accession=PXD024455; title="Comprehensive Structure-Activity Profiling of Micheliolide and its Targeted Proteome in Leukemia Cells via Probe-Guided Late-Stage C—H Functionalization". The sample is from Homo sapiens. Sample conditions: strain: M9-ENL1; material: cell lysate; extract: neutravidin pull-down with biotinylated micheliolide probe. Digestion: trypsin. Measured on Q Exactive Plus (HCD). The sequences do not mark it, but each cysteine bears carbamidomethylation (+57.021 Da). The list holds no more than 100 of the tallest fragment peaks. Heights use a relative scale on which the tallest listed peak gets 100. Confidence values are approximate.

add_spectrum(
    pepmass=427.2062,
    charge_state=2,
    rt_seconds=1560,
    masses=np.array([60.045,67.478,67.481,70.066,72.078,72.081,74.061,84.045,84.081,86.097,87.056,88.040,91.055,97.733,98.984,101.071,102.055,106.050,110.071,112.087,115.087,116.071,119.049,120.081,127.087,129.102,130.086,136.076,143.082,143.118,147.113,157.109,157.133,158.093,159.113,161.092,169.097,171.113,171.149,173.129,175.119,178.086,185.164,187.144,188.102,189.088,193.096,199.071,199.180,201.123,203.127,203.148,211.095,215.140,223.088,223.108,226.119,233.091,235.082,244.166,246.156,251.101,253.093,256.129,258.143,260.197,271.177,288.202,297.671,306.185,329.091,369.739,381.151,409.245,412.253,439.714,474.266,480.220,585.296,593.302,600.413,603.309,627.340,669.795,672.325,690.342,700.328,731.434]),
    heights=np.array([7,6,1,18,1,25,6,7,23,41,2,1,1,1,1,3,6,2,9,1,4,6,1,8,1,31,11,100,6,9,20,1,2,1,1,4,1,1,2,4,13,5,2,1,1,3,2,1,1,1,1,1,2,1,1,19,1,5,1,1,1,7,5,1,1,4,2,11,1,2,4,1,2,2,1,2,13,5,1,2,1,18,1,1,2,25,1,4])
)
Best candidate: YSEGEIR, probability 0.98
Elemental formula: C36H56N10O14
Monoisotopic mass: 852.3977 Da
Matched intensity: 50%
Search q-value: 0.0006
Species: Homo sapiens
Observed mass: 852.398 Da
Order not shown by the fragments: G4-E5
Peaks accounted for:
* 60.045 = imm(S)
* 84.045 = imm(E-H2O)
* 86.097 = imm(L/I)
* 102.055 = imm(E)
* 112.087 = imm(R-NH3)
* 136.076 = imm(Y)
* 157.109 = y1-H2O
* 158.093 = y1-NH3
* 175.119 = y1
* 223.108 = a2
* 233.091 = b2-H2O
* 251.101 = b2
* 271.177 = y2-NH3
* 288.202 = y2
* 474.266 = y4
* 585.296 = y5-H2O
* 603.309 = y5
* 672.325 = y6-H2O
* 690.342 = y6